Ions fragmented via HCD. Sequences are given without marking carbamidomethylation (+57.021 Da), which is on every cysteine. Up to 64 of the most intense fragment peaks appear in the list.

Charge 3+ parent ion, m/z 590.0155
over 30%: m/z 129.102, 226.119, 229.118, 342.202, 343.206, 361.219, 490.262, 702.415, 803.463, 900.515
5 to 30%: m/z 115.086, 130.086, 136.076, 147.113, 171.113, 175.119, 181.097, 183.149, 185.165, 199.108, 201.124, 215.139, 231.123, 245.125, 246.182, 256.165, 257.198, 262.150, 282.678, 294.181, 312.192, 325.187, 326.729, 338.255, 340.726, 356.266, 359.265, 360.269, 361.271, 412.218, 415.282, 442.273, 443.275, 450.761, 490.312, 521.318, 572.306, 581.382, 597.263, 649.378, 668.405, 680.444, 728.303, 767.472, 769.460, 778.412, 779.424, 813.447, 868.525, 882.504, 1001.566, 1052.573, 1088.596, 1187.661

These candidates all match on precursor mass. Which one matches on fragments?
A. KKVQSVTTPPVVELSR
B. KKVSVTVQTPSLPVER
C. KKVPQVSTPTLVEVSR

KKVPQVSTPTLVEVSR, listed as C.

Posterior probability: 99%
Fragment matches:
mz,ion
175.119,y1
262.150,y2
361.219,y3
490.262,y4
702.415,y6
803.463,y7
900.515,y8
450.761,y8^2
1001.566,y9
1088.596,y10
1187.661,y11
257.198,b2
129.102,b2^2
356.266,b3
581.382,b5
680.444,b6
340.726,b6^2
767.472,b7
868.525,b8
245.125,y2-17
343.206,y3-18
572.306,y5-17
882.504,y8-18
338.255,b3-18
282.678,b5-17^2
171.113,internal TP-28
181.097,internal TP-18
199.108,internal TP
201.124,internal VE-28
215.139,internal TL
226.119,internal PQ
229.118,internal VE
294.181,internal PTL-18
312.192,internal PTL
325.187,internal VPQ
342.202,internal LVE
412.218,internal PQVS